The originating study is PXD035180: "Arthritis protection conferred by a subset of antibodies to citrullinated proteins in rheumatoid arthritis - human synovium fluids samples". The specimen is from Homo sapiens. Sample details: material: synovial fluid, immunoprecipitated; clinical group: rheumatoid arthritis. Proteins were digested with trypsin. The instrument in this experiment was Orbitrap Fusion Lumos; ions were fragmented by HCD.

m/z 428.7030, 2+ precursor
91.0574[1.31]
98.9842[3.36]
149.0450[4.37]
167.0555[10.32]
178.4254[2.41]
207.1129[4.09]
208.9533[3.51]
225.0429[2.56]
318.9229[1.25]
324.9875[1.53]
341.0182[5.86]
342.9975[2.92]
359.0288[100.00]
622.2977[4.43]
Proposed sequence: SFSC[Carbamidomethyl]LSR
Probability: 60%
Alternative assignments: something else (40%)
Measured neutral mass: 855.391 Da
Assigned peaks:
y5	622.2977
a2	207.1129